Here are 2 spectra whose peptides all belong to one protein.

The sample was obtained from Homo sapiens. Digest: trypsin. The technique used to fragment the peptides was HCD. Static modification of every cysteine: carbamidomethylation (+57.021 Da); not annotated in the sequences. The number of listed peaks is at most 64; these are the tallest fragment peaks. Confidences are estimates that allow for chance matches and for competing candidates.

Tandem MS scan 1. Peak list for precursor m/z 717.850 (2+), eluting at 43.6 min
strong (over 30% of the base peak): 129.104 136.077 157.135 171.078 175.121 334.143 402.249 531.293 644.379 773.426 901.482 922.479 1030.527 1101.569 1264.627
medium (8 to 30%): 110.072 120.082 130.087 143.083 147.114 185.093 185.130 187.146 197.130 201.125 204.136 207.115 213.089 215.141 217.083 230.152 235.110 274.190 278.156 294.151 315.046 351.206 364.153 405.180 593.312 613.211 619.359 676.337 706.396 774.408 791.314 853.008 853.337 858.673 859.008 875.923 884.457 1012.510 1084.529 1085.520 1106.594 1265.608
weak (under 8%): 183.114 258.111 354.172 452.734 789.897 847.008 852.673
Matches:
1. (ac)-QYAEQELEQVR (very high, 99%)
Assigned peaks:
* 175.121 = y(1)
* 274.190 = y(2)
* 402.249 = y(3)
* 531.293 = y(4)
* 644.379 = y(5)
* 773.426 = y(6)
* 901.482 = y(7)
* 1030.527 = y(8)
* 1101.569 = y(9)
* 1264.627 = y(10)
* 171.078 = b(1)
* 334.143 = b(2)
* 405.180 = b(3)
* 884.457 = y(7)-NH3
* 1012.510 = y(8)-H2O
* 1084.529 = y(9)-NH3
* 143.083 = a(1)
* 207.115 = internal YA-CO
* 235.110 = internal YA
* 258.111 = internal EQ
* 364.153 = internal YAE
* 136.077 = Imm-Y

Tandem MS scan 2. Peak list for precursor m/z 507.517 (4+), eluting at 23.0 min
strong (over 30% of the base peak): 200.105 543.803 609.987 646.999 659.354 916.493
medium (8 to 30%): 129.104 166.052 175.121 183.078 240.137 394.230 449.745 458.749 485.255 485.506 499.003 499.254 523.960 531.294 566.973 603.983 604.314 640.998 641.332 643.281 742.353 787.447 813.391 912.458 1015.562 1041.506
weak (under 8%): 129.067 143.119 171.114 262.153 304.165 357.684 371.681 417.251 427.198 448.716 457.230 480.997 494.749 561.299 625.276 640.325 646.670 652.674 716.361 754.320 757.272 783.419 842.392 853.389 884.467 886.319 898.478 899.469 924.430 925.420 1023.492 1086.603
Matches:
1. AQEENRNVAVEKQNLER (very high, 99%)
Assigned peaks:
* 175.121 = y(1)
* 304.165 = y(2)
* 417.251 = y(3)
* 531.294 = y(4)
* 659.354 = y(5)
* 787.447 = y(6)
* 394.230 = y(6)(2+)
* 916.493 = y(7)
* 458.749 = y(7)(2+)
* 1015.562 = y(8)
* 1086.603 = y(9)
* 543.803 = y(9)(2+)
* 523.960 = y(13)(3+)
* 566.973 = y(14)(3+)
* 609.987 = y(15)(3+)
* 652.674 = y(16)(3+)
* 200.105 = b(2)
* 898.478 = y(7)-H2O
* 899.469 = y(7)-NH3
* 449.745 = y(7)-H2O(2+)
* 183.078 = b(2)-NH3
* 924.430 = b(8)-NH3
* 143.119 = internal VA-CO
* 171.114 = internal VA

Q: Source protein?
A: Stromal interaction molecule 2 (STIM2, Q9P246).

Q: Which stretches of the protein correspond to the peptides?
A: AQEENRNVAVEKQNLER (272-288), QYAEQELEQVR (319-329).

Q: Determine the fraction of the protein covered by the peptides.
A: Sequence coverage: 28/746 residues, 4%.